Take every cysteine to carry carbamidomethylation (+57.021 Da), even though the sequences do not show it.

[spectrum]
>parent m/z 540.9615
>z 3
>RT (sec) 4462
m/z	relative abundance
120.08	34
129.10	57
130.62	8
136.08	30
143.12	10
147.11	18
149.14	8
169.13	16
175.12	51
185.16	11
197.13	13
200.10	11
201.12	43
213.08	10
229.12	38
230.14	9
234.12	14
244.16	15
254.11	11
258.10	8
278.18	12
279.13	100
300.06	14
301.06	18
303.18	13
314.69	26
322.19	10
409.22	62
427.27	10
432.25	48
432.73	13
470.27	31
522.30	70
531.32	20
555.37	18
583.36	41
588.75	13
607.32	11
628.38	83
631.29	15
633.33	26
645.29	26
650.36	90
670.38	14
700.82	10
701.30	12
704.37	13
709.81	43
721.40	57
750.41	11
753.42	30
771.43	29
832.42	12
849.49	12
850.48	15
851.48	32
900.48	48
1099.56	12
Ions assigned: 175.12 (y1), 322.19 (y2), 409.22 (y3), 522.30 (y4), 650.36 (y5), 721.40 (y6), 470.27 (b4), 583.36 (b5), 670.38 (b6), 771.43 (b7), 900.48 (b8), 1099.56 (b10), 633.33 (y5-NH3), 704.37 (y6-NH3), 832.42 (y7-H2O), 753.42 (b7-H2O), 200.10 (internal AQ), 201.12 (internal LS), 120.08 (imm(F))
Proposed peptides: {"AREILSTEAQLSFR": "99%"}
Mods: none
Chemical formula: C70H117N21O23
Monoisotopic mass: 1619.8631 Da
Share of listed intensity explained: 45%
Order taken from the database: A1-I4

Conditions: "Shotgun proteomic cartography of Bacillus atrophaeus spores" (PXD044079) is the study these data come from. Sample: Bacillus atrophaeus ATCC 9372. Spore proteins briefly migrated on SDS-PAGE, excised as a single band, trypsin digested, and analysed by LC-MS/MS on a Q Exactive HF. Recorded for this sample: strain: ATCC 9372; material: spores; extract: SDS-PAGE single band, trypsin digest. Proteins were proteolysed with trypsin. MS/MS acquired on Q Exactive HF.